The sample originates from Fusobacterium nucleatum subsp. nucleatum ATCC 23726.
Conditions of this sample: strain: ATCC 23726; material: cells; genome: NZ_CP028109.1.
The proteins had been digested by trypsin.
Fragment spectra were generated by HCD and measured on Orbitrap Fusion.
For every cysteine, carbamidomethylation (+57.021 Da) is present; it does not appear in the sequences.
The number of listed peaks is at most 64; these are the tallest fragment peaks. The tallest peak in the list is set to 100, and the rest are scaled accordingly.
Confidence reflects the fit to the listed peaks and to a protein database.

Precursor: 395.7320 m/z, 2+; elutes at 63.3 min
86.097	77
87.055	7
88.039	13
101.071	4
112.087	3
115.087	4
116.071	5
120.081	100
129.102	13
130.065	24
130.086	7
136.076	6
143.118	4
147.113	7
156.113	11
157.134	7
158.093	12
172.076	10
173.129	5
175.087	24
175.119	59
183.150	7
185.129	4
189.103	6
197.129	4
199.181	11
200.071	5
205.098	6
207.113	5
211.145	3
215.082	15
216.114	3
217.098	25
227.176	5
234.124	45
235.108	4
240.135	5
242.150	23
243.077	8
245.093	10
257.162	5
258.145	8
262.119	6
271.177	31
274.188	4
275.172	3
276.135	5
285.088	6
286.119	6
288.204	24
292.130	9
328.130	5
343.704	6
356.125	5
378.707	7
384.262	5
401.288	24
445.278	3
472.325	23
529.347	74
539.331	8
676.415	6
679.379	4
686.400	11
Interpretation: NFGAIIR
Estimated probability: 70%
Lower-ranked matches: NFGAILR, probability 25%
Neutral mass: 789.449 Da
Ion assignments (best match):
ion	m/z
imm L/I	86.097
a1	87.055
imm R-NH3	112.087
imm F	120.081
internal-AI-CO	157.134
y1-NH3	158.093
y1	175.119
internal-AI	185.129
internal-II-CO	199.181
internal-FG	205.098
internal-II	227.176
a2	234.124
internal-GAI	242.150
b2-NH3	245.093
b2	262.119
y2-NH3	271.177
internal-FGA	276.135
y2	288.204
y3-NH3	384.262
y3	401.288
y4	472.325
y5	529.347
y6	676.415